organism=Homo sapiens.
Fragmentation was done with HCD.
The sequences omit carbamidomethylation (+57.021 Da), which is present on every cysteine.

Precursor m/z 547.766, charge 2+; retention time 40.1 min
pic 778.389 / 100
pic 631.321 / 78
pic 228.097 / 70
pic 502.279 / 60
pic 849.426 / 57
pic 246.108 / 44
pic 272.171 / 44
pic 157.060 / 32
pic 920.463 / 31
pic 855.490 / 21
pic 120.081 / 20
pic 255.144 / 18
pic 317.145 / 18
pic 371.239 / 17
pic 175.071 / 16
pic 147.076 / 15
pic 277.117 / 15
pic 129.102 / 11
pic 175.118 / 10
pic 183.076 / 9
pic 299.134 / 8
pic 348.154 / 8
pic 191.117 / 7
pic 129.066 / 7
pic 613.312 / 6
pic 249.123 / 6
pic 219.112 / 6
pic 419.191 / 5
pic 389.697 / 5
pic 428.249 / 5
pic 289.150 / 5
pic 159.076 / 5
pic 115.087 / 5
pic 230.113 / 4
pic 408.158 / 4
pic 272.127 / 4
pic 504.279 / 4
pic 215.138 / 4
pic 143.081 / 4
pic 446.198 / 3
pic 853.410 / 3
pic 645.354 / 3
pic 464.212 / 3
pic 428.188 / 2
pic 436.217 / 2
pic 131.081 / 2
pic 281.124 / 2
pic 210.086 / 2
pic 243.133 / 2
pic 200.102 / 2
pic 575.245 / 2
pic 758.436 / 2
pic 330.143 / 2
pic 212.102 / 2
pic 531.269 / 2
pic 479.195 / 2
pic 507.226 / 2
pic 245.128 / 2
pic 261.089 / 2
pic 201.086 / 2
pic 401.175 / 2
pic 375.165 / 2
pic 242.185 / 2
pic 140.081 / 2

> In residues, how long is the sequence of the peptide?
Peptide length = 10 residues.

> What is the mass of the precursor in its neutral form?
1093.517 Da, obtained as 2 × (m/z − 1.00728).

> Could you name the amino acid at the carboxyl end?
Residue: arginine (R).

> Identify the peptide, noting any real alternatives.
SSAAFEMVPR (0.99)

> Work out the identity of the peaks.
175.118 -> y(1)+; 272.171 -> y(2)+; 371.239 -> y(3)+; 502.279 -> y(4)+; 631.321 -> y(5)+; 778.389 -> y(6)+; 389.697 -> y(6)++; 849.426 -> y(7)+; 920.463 -> y(8)+; 175.071 -> b(2)+; 246.108 -> b(3)+; 317.145 -> b(4)+; 464.212 -> b(5)+; 255.144 -> y(2)-NH3+; 613.312 -> y(5)-H2O+; 157.060 -> b(2)-H2O+; 228.097 -> b(3)-H2O+; 299.134 -> b(4)-H2O+; 446.198 -> b(5)-H2O+; 575.245 -> b(6)-H2O+; 147.076 -> a(2)+; 289.150 -> a(4)+; 436.217 -> a(5)+; 115.087 -> internal AA-CO; 131.081 -> internal SA-CO; 143.081 -> internal AA; 159.076 -> internal SA; 191.117 -> internal AF-CO; 212.102 -> internal SAA-H2O; 219.112 -> internal AF; 230.113 -> internal SAA; 249.123 -> internal FE-CO; 261.089 -> internal EM; 277.117 -> internal FE; 330.143 -> internal AFE-H2O; 348.154 -> internal AFE; 408.158 -> internal FEM; 419.191 -> internal AAFE; 479.195 -> internal AFEM; 507.226 -> internal FEMV; 120.081 -> Imm-F

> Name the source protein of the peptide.
Protocadherin alpha-C2 (PCDHAC2, Q9Y5I4), residues 587 to 596.

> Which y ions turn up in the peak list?
y1, y2, y3, y4, y5, y6, y7 and y8.

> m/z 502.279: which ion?
m/z 502.279 corresponds to y(4)+, i.e. the last 4 residues (MVPR), charge 1+.

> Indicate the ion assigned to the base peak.
Identity of m/z 778.389: y(6)+ - the last 6 residues (FEMVPR), charge 1+.